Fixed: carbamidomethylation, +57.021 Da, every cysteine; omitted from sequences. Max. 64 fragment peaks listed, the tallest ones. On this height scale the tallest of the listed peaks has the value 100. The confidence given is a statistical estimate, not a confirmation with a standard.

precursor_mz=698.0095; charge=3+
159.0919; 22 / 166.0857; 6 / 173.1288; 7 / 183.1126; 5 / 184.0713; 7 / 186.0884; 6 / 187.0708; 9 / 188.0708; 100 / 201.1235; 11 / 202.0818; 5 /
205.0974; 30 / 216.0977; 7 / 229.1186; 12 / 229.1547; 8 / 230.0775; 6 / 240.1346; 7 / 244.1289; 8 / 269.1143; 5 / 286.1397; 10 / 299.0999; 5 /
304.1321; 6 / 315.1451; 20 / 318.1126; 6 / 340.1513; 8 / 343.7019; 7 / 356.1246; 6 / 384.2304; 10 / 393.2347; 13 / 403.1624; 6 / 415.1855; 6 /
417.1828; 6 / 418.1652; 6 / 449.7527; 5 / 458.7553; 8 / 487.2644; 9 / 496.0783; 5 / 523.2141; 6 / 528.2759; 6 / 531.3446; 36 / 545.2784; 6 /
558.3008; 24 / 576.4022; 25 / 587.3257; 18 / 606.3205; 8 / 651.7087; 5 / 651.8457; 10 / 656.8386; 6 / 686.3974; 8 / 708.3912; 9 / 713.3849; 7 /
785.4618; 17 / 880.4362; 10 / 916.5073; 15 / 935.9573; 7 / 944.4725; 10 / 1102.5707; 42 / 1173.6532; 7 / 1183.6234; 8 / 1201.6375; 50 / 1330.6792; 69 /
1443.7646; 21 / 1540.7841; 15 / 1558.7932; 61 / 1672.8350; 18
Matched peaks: 205.10 y1 +W | 558.30 b5 | 686.40 b6 +K | 343.70 b6++ | 785.46 b7 +V | 393.23 b7++ | 916.51 b8 +M | 458.76 b8++ | 487.26 b9++ +G | 1102.57 b10 +E | 1201.64 b11 +V | 1330.68 b12 +E | 1443.76 b13 +L | 1558.79 b14 +D | 1672.84 b15 +N | 880.44 b16++ +S | 944.47 b17++ +Q | 315.15 y2-H2O | 403.16 y3-NH3 | 384.23 b7-H2O++ | 449.75 b8-H2O++ | 1183.62 b11-H2O | 656.84 b12-H2O++ | 713.38 b13-H2O++ | 1540.78 b14-H2O | 935.96 b17-NH3++ | 184.07 int. NS-H2O | 187.07 int. AD | 201.12 int. EV-CO | 202.08 int. NS | 216.10 int. SQ | 229.12 int. EV | 230.08 int. DN | 244.13 int. DK | 286.14 int. GEV | 318.11 int. MGE | 415.19 int. GEVE | 417.18 int. VMGE | 159.09 imm W
Top hit: RSKADKVMGEVELDNSQW (confidence 99%)
PTMs: none; Formula: C88H142N26O31S; Monoisotopic mass: 2091.0055 Da; Explained intensity: 66%; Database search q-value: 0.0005; Protein: GB1/RHD3-type G domain-containing protein (atln-1, Q9BMU4); Residues: 94-111

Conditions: In terms of species, the sample is from Caenorhabditis elegans. Recorded for this sample: strain: syp-4::ha(ie29); gfp::cosa-1(meIs8); genotype: HA-tagged SYP-4, GFP-tagged COSA-1; material: meiotic nuclei from germline; time: young adult (48 hours after L1); medium: peptone-enriched nematode growth medium with E. coli OP50; treatment: bait: anti-HA antibody (SYP-4::HA); extract: anti-HA immunoprecipitation, in-gel digestion. Protein cleavage by chymotrypsin.